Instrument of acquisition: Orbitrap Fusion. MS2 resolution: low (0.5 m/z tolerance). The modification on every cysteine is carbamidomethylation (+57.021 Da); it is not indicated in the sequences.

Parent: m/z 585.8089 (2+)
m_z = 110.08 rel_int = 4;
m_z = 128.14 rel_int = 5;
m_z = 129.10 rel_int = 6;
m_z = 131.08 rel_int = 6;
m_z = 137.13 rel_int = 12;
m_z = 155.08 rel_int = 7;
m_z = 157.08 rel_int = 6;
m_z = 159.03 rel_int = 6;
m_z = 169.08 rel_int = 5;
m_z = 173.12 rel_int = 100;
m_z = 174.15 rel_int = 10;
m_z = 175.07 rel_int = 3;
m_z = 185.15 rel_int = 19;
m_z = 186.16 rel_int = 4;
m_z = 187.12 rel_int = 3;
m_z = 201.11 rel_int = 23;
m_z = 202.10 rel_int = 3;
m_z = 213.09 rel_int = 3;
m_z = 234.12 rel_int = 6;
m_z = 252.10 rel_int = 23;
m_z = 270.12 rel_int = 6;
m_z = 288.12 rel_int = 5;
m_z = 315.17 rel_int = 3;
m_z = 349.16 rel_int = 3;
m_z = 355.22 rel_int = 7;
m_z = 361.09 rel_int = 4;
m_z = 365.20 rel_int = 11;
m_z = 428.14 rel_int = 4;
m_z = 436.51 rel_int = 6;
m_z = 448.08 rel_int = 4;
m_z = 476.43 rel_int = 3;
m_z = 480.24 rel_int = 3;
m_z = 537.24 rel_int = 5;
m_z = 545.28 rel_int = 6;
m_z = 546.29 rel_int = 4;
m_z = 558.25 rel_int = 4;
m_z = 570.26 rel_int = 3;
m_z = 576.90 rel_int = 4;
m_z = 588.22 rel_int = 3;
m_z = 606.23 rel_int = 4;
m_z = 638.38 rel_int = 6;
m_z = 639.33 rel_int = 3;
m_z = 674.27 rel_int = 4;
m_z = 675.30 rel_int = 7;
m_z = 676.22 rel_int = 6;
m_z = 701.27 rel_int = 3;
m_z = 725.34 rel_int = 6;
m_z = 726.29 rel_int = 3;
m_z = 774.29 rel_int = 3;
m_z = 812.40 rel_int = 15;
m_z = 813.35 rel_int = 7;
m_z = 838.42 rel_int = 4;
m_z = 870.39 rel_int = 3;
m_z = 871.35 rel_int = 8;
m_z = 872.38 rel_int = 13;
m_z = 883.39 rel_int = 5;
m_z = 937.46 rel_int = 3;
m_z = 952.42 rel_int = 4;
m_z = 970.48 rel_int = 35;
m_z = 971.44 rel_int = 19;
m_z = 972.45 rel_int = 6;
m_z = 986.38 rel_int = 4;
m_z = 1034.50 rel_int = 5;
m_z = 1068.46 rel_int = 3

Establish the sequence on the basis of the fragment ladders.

The precursor m/z of 585.8089 at charge 2+ translates to a neutral mass of 1169.603 Da.

In the y series, reading runs from the C-terminus and begins at water plus a proton (19.018):
y? 155.08: +136.06 = a gap, not read here
y? 252.10: +97.02 = P
y? 365.20: +113.10 = L/I
y? 480.24: +115.04 = D
y? 537.24: +57.00 = G
y? 638.38: +101.14 = T
y? 725.34: +86.96 = S
y? 812.40: +87.06 = S
y? 883.39: +70.99 = A
y? 970.48: +87.09 = S
Beyond the last y ion, up to the whole peptide (MH+): 200.13 = a gap consistent with A + E, or L/I + S, or T + V

The b series goes from the N-terminus, and its starting value is a proton (1.007):
b2 201.11: +200.10 = a gap consistent with A + E, or L/I + S, or T + V
b3 288.12: +87.01 = S

What the steps support is [200.10 Da]SASSTGDLP[136.06 Da]; they leave the rest open. L is written for L/I.

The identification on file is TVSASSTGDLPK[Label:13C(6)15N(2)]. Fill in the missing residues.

200.10 Da is TV, whose residues add up to 200.116.
136.06 Da is K[Label:13C(6)15N(2)], whose residues add up to 136.109.
Calculated mass 1169.602 Da; observed 1169.603 Da.

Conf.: 0.99
Fragment ions: y1 (155.08); y2 (252.10); y3 (365.20); y4 (480.24); y5 (537.24); y6 (638.38); y7 (725.34); y8 (812.40); y9 (883.39); y10 (970.48); b2 (201.11); b3 (288.12); y1-H2O (137.13); y2-H2O (234.12); y10-H2O (952.42); b3-H2O (270.12); b5-H2O (428.14); a2 (173.12); a7 (606.23); y6 isotope (639.33); y7 isotope (726.29); y8 isotope (813.35); y10 isotope (971.44)